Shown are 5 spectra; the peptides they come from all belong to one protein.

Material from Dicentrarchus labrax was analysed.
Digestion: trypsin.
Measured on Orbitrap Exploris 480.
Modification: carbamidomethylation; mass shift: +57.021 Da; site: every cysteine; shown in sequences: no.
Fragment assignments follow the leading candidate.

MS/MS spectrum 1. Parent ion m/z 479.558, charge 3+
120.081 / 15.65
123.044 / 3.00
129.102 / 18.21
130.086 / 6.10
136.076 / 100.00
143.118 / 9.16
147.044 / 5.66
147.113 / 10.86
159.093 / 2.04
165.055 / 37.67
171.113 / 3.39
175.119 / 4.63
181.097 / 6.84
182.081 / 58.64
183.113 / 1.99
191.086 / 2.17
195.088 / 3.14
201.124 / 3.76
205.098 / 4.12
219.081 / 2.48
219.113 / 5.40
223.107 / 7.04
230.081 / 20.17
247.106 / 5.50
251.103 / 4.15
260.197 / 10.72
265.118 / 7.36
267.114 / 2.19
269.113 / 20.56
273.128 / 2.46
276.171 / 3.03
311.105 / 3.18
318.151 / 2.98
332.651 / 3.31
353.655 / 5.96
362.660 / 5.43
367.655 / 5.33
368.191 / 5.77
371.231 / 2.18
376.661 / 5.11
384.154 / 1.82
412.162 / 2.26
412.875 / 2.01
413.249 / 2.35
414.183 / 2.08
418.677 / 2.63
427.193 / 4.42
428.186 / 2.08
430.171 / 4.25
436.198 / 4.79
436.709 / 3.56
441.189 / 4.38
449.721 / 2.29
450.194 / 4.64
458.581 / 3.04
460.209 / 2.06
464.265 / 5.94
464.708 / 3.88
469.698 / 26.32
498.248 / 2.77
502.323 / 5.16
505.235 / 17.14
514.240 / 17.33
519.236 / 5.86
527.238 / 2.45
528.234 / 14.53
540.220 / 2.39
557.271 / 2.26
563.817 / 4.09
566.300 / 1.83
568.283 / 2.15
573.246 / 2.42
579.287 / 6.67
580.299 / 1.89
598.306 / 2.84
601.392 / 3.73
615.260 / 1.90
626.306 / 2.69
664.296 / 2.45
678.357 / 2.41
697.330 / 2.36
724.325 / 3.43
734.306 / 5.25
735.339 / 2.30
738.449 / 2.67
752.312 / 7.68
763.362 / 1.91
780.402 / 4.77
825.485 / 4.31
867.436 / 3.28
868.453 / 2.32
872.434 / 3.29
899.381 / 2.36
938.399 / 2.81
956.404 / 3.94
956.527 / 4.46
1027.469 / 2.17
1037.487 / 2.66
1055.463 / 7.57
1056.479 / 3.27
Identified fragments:
* 136.076 = imm. Y
* 182.081 = y1
* 469.698 = b8-H2O++
* 269.113 = y2
* 120.081 = imm. F
* 528.234 = b9++
* 752.312 = b6
* 1055.463 = b9
* 265.118 = a2
* 519.236 = b9-H2O++
* 367.655 = b6-H2O++
* 734.306 = b6-H2O
* 376.661 = b6++
* 450.194 = b7++
* 441.189 = b7-H2O++
* 430.171 = b3
* 251.103 = y2-H2O
* 205.098 = internal FG
* 956.404 = b8
* 201.124 = internal IS
* 195.088 = internal GH
* 938.399 = b8-H2O
* 540.220 = b4-H2O
* 899.381 = b7
* 412.162 = b3-H2O
* 1027.469 = a9
* 460.209 = internal HQGH
* 183.113 = internal IS-H2O
* 615.260 = b5
First choice: EYHQGHFGVISY
Chance of being right: 99%

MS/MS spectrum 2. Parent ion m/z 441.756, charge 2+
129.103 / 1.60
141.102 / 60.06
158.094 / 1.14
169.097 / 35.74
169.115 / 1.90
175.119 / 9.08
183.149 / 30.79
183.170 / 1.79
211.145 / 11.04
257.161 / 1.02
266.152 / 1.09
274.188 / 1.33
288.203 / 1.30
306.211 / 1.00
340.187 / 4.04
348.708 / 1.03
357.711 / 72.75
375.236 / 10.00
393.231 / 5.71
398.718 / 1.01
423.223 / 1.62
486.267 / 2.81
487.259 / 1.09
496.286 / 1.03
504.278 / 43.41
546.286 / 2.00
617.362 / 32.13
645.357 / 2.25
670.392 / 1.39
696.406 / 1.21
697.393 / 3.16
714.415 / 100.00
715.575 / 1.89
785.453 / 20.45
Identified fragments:
* 714.415 = y6
* 357.711 = y6++
* 141.102 = a2
* 504.278 = y4
* 169.097 = b2
* 617.362 = y5
* 183.149 = internal PI-CO
* 785.453 = y7
* 211.145 = internal PI
* 375.236 = y3
* 175.119 = y1
* 393.231 = y7++
* 340.187 = internal PIE
* 697.393 = y6-NH3
* 486.267 = y4-H2O
* 274.188 = y2
* 696.406 = y6-H2O
* 158.094 = y1-NH3
* 266.152 = b3
* 348.708 = y6-H2O++
* 257.161 = y2-NH3
First choice: PAPIETVR
Chance of being right: 99%

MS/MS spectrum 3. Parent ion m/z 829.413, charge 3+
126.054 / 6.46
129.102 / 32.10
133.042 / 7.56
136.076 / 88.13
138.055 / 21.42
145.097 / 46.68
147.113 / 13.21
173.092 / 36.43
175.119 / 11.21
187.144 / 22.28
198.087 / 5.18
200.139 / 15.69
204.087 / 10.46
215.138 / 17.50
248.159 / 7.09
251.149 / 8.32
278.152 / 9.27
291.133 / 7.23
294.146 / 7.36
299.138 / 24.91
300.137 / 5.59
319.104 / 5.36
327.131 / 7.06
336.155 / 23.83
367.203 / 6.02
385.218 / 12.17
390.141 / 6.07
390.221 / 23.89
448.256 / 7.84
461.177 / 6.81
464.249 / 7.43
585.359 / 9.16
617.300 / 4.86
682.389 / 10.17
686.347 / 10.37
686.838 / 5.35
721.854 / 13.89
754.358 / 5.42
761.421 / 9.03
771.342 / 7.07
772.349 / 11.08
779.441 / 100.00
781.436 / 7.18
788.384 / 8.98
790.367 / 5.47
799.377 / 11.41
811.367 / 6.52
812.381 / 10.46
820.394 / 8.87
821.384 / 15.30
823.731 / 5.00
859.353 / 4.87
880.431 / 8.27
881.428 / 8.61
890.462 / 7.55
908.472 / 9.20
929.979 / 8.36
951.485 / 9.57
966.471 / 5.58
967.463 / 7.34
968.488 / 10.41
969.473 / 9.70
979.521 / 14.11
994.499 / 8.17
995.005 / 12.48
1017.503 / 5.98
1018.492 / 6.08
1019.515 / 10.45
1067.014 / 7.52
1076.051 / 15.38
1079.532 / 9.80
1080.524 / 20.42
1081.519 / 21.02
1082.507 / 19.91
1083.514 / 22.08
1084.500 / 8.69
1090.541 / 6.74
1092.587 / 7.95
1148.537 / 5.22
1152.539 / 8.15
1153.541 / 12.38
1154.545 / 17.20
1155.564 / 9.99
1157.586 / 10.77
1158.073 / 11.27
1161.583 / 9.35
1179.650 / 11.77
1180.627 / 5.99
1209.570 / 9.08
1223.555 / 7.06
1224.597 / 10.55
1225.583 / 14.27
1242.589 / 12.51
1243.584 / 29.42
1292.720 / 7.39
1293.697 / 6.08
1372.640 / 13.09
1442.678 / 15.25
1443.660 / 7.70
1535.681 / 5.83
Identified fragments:
* 779.441 = y7
* 136.076 = imm. Y
* 145.097 = a2
* 173.092 = b2
* 129.102 = y1-H2O
* 390.221 = y7++
* 336.155 = b3
* 1076.051 = y19++
* 979.521 = y9
* 147.113 = y1
* 995.005 = y18++ isotope
* 385.218 = y3
* 1179.650 = y11
* 1157.586 = y20++
* 682.389 = y6
* 908.472 = y8
* 761.421 = y7-H2O
* 929.979 = y17++
* 994.499 = y18++
* 1092.587 = y10
* 890.462 = y8-H2O
* 1067.014 = y19-H2O++
* 1292.720 = y12
* 248.159 = y2
* 367.203 = y3-H2O
* 754.358 = b13++
* 823.731 = parent-NH3+++
First choice: TAYYEDADHKLSLAQ(+0.98)PPSLHTK
Chance of being right: 95%

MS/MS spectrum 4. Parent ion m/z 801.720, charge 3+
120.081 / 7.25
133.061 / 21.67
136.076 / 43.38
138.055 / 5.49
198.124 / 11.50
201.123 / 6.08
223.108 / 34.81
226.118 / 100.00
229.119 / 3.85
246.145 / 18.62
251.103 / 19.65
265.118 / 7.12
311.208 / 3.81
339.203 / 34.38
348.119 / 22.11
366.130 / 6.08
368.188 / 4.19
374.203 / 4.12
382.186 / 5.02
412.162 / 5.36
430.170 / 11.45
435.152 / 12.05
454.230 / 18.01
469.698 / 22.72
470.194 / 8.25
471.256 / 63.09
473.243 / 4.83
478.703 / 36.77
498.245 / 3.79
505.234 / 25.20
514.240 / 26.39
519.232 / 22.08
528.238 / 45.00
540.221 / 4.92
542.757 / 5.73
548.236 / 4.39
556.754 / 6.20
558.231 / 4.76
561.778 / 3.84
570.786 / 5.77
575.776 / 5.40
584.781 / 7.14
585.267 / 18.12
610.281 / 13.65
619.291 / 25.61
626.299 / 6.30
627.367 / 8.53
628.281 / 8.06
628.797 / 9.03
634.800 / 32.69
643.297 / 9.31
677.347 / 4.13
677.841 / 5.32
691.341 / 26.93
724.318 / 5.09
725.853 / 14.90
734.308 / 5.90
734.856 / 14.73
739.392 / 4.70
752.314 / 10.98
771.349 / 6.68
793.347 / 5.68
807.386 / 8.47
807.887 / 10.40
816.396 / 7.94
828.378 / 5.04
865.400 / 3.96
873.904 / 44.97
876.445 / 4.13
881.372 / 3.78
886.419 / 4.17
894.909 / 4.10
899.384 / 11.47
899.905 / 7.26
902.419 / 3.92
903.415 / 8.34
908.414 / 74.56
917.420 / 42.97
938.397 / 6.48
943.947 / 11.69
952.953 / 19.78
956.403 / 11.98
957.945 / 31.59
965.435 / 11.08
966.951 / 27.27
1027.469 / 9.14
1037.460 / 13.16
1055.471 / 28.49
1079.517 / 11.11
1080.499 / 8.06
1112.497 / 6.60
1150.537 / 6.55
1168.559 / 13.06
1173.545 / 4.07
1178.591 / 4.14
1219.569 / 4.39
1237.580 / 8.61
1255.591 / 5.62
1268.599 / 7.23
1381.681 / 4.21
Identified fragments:
* 226.118 = internal PQ
* 908.414 = b16-H2O++
* 471.256 = y4
* 873.904 = b15++
* 136.076 = imm. Y
* 917.420 = b16++
* 223.108 = internal SY-CO
* 339.203 = internal PQI
* 634.800 = b11++
* 957.945 = b17-H2O++
* 966.951 = b17++
* 691.341 = b12++
* 348.119 = internal SYD-H2O
* 133.061 = y1
* 251.103 = internal SY
* 246.145 = y2
* 585.267 = b10++
* 454.230 = y4-NH3
* 725.853 = b13-H2O++
* 734.856 = b13++
* 198.124 = internal PQ-CO
* 430.170 = internal EYH
* 1079.517 = b19++
* 965.435 = b8
* 807.887 = b14-NH3++
* 643.297 = b5
* 807.386 = b14-H2O++
* 816.396 = b14++
* 120.081 = imm. F
* 1268.599 = b11
* 771.349 = b6
* 1112.497 = b9
* 556.754 = b9++
* 201.123 = internal IS
* 366.130 = internal SYD
* 412.162 = internal EYH-H2O
* 828.378 = b7
* 558.231 = internal EYHQ
* 548.236 = b9-NH3++
* 1381.681 = b12
* 374.203 = y3
* 865.400 = b15-NH3++
* 229.119 = y2-NH3
First choice: GREYHQGHFGVISYDSVPQIN
Chance of being right: 99%

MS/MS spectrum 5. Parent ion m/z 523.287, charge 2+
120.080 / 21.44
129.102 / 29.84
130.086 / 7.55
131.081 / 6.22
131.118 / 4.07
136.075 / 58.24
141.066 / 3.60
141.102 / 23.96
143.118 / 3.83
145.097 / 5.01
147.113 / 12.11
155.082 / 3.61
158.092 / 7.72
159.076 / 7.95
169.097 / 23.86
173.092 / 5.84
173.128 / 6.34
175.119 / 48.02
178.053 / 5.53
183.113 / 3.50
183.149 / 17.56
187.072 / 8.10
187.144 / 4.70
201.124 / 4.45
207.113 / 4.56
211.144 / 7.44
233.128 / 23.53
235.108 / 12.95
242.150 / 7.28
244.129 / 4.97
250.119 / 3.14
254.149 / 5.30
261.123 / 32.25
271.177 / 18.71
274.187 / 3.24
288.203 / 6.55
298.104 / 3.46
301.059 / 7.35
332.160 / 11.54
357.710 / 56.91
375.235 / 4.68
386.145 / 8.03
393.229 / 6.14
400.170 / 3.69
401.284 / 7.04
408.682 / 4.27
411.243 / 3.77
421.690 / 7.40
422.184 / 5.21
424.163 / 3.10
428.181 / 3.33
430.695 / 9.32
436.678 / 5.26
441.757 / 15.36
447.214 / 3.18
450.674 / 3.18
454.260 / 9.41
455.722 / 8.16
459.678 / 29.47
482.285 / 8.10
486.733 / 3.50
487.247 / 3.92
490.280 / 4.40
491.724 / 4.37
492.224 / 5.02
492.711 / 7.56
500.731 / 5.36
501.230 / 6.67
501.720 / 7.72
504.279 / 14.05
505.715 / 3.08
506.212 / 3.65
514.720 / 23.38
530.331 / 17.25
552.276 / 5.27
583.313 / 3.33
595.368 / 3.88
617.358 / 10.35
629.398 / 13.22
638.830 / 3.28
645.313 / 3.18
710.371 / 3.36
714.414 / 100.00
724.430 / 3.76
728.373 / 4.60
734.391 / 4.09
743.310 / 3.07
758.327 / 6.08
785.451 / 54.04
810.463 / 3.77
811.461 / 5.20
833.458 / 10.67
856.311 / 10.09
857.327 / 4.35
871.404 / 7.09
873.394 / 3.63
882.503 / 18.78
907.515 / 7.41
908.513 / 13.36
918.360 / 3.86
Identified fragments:
* 714.414 = y6
* 136.075 = imm. Y
* 357.710 = y6++
* 785.451 = y7
* 175.119 = y1
* 261.123 = b2
* 141.102 = internal PA-CO
* 169.097 = internal PA
* 233.128 = a2
* 882.503 = y8
* 183.149 = internal PI-CO
* 441.757 = y8++
* 504.279 = y4
* 332.160 = b3
* 617.358 = y5
* 158.092 = y1-NH3
* 211.144 = internal PI
* 173.128 = internal TV-CO
* 393.229 = y7++
* 244.129 = y4-NH3++
* 375.235 = y3
* 201.124 = internal TV
* 487.247 = y4-NH3
* 183.113 = internal TV-H2O
* 274.187 = y2
First choice: YPAPIETVR
Chance of being right: 99%

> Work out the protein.
Alpha-2-macroglobulin (LOC127362165, A0A8P4G730).

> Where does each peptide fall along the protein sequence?
TAYYEDADHKLSLAQPPSLHTK (446-467), GREYHQGHFGVISYDSVPQIN (699-719), EYHQGHFGVISY (701-712), YPAPIETVR (739-747), PAPIETVR (740-747).

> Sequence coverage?
Coverage by residue: 52 of 1460 (4%).